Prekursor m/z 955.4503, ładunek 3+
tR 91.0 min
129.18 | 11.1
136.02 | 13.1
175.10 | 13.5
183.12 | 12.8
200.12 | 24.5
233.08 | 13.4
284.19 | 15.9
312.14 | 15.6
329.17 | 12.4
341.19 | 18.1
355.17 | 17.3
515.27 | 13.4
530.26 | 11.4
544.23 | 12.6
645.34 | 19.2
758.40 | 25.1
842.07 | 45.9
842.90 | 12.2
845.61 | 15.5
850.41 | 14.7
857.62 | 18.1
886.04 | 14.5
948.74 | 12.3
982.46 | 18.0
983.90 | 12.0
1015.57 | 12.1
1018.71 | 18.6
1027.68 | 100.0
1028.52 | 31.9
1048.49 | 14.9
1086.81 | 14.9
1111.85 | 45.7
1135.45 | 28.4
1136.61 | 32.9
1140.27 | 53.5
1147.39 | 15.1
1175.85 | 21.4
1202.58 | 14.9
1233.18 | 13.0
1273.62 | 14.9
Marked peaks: [(1027.68, "y19^2"), (1140.27, "y22^2"), (1111.85, "y21^2"), (758.40, "y6"), (200.12, "b2"), (1175.85, "y23^2"), (645.34, "y5"), (1018.71, "y19-H2O^2"), (312.14, "y2"), (1273.62, "y11"), (1202.58, "y10"), (850.41, "y16^2"), (886.04, "y17^2"), (175.10, "y1"), (515.27, "b5"), (1233.18, "y24^2"), (183.12, "b2-NH3"), (544.23, "y4"), (329.17, "b3")]
Potential peptides:
#1 AQEADAGPAPWASGPNAACELVLTTMHR | 99%
Modifications: none
Formula: C122H190N36O40S2
Monoisotopic mass: 2863.3381 Da
Share of listed intensity explained: 54%
Backbone bonds with an ion: 16 of 27
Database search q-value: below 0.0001
Protein: Rab11 family-interacting protein 5 (Rab11fip5, Q8R361)
Organism: Mus musculus
Order not shown by the fragments: A1-Q2, P8-A9, P10-W11, S13-A17, C19-V22, T25-M26

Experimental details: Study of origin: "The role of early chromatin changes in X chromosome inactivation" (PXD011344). Taxonomy: Mus musculus. Sample details: strain: TX1072 female embryonic stem cell line or derived clone; material: embryonic stem cell nuclear extract; extract: anti-FLAG immunoprecipitation, on-bead digest. Proteins were cut into peptides with trypsin. Instrument = Orbitrap Fusion; fragmentation = HCD. Low-resolution MS/MS; allow 0.5 m/z on fragment masses.